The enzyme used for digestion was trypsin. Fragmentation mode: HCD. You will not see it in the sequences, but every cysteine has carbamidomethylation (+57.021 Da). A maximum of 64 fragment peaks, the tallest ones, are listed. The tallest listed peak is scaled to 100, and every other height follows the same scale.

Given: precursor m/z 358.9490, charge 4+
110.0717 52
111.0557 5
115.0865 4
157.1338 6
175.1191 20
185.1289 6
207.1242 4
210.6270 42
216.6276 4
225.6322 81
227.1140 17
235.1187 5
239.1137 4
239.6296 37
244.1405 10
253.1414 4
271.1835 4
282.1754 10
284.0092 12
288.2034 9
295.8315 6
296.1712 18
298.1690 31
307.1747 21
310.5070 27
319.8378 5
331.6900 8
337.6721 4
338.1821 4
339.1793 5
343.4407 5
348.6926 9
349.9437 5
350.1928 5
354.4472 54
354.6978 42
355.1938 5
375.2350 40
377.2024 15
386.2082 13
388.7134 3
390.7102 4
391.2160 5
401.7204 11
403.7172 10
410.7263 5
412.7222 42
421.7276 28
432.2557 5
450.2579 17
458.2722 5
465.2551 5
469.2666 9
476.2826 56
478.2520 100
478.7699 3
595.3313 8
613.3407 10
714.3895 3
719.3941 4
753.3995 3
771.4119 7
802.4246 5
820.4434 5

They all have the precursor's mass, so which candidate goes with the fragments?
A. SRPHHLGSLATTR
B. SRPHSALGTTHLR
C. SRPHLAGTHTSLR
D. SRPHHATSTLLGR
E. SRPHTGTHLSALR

(C)
b and y ions matched: 5 for A, 7 for B, 20 for C, 5 for D and 6 for E.

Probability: 99%
Interpreted peaks: 110.0717 -> imm. H, 157.1338 -> internal-LA-CO, 175.1191 -> y1, 185.1289 -> internal-LA, 207.1242 -> internal-PH-CO, 227.1140 -> b2-NH3, 235.1187 -> internal-PH, 239.1137 -> internal-TH, 239.6296 -> b4²⁺, 244.1405 -> b2, 288.2034 -> y2, 296.1712 -> b5²⁺, 298.1690 -> y5-H2O²⁺, 307.1747 -> y5²⁺, 319.8378 -> b9³⁺, 331.6900 -> b6²⁺, 348.6926 -> y6-H2O²⁺, 354.4472 -> p-H2O⁴⁺, 354.6978 -> p-H2O⁴⁺ 13C, 375.2350 -> y3, 377.2024 -> y7-H2O²⁺, 386.2082 -> y7²⁺, 401.7204 -> b8-H2O²⁺, 410.7263 -> b8²⁺, 412.7222 -> y8-H2O²⁺, 421.7276 -> y8²⁺, 450.2579 -> a4, 458.2722 -> y4-H2O, 469.2666 -> y9-H2O²⁺, 476.2826 -> y4, 478.2520 -> b4, 595.3313 -> y11²⁺, 613.3407 -> y5, 714.3895 -> y6, 719.3941 -> b7, 753.3995 -> y7-H2O, 771.4119 -> y7, 802.4246 -> b8-H2O, 820.4434 -> b8